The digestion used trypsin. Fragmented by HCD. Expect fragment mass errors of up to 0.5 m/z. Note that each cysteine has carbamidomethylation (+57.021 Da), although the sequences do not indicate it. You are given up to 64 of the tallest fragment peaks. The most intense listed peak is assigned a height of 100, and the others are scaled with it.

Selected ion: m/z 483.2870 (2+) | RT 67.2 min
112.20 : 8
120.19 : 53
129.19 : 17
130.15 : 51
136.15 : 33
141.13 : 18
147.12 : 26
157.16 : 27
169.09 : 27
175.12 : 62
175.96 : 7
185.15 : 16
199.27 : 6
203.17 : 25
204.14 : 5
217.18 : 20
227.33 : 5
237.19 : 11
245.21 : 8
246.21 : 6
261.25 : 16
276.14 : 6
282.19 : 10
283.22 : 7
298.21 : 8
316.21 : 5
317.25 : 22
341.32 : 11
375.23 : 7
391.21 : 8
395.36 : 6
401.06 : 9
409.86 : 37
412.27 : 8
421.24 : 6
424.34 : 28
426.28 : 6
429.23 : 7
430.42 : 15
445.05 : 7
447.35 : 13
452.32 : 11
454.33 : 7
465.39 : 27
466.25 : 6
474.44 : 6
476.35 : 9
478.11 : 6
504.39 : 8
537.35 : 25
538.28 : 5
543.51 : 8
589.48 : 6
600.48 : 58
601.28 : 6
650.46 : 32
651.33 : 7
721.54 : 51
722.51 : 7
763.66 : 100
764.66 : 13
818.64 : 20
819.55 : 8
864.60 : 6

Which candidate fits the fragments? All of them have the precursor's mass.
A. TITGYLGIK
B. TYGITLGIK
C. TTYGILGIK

Answer: C, TTYGILGIK. Matched b and y ions per candidate: 7 for A, 5 for B and 9 for C.

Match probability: 99%
Explained peaks: y7 (763.66), a2 (175.12), y6 (600.48), y1-NH3 (130.15), Y immonium (136.15), y1 (147.12), b2 (203.17), y3 (317.25), y1-H2O (129.19), b2-H2O (185.15), y4 (430.42), y7 13C (764.66), y5 (543.51), b8 (819.55), parent-H2O 2+ (474.44), y6 13C (601.28), y8 (864.60)